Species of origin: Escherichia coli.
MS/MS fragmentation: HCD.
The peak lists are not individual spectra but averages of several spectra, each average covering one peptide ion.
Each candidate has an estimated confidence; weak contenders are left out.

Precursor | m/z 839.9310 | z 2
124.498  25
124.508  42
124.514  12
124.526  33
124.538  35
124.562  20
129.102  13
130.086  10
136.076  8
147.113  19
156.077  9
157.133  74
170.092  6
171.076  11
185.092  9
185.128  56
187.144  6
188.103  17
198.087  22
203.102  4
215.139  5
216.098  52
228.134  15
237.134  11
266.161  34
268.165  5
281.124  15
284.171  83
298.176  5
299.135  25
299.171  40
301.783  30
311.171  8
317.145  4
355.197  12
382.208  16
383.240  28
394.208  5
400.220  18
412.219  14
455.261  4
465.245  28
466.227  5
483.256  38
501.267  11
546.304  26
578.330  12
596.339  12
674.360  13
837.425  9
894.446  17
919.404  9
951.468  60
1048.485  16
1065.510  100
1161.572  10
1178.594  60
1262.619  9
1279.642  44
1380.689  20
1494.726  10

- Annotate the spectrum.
  147.11 [y1]; 284.17 [y2]; 383.24 [y3]; 546.30 [y4]; 674.36 [y5]; 837.43 [y6]; 894.45 [y7]; 951.47 [y8]; 1065.51 [y9]; 1178.59 [y10]; 1279.64 [y11]; 1380.69 [y12]; 1494.73 [y13]; 185.13 [b2]; 299.17 [b3]; 400.22 [b4]; 501.27 [b5]; 129.10 [y1-18]; 130.09 [y1-17]; 266.16 [y2-18]; 1048.49 [y9-17]; 1161.57 [y10-17]; 1262.62 [y11-17]; 382.21 [b4-18]; 483.26 [b5-18]; 596.34 [b6-18]; 157.13 [a2]; 185.09 [TT-18 internal]; 187.14 [TL-28 internal]; 188.10 [NT-28 internal]; 198.09 [NT-18 internal]; 203.10 [TT internal]; 215.14 [TL internal]; 216.10 [NT internal]; 228.13 [LN internal]; 237.13 [VH internal]; 299.14 [NTT-18 internal]; 317.15 [NTT internal]; 136.08 [Imm-Y]

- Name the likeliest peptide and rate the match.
  - ALNTTLNGGYQYVHK (prob. 0.99)

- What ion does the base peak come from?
  m/z 1065.510, ion y9, the last 9 residues (NGGYQYVHK), charge 1+.

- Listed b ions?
  b2, b3, b4 and b5.